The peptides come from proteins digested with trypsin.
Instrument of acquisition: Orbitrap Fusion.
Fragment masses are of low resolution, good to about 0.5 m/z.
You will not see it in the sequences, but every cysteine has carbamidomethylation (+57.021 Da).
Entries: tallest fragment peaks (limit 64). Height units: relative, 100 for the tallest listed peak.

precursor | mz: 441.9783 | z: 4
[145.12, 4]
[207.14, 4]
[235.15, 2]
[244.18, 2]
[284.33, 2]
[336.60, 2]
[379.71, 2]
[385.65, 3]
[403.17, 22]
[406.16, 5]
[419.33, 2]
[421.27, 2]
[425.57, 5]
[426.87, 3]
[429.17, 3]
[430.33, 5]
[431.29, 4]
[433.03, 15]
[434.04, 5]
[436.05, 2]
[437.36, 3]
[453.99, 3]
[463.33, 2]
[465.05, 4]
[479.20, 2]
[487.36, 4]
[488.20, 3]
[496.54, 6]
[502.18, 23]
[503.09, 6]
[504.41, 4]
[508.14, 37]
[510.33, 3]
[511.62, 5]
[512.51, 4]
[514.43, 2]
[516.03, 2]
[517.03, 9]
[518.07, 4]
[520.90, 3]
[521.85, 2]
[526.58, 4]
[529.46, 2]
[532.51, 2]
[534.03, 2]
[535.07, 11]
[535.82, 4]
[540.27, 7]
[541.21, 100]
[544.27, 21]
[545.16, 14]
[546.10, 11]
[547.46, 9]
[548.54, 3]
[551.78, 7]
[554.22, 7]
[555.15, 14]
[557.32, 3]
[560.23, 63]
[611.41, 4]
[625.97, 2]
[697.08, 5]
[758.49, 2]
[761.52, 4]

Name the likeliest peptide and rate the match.
SGVENGKPTHFTVYTK
Conf.: confident, 99%

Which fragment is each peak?
m/z 145.12: b_2
m/z 244.18: b_3
m/z 487.36: b_5
m/z 502.18: y_13-H2O^3+
m/z 504.41: b_10^2+
m/z 508.14: y_13^3+
m/z 510.33: y_4
m/z 541.21: y_14^3+
m/z 544.27: b_6
m/z 547.46: y_9^2+
m/z 560.23: y_15^3+
m/z 697.08: y_12^2+
m/z 758.49: y_6
m/z 761.52: y_13^2+

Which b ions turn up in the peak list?
b2, b3, b5, b6 and b10.

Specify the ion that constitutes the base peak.
m/z 541.21 is y_14^3+: the last 14 residues (VENGKPTHFTVYTK), charge 3+.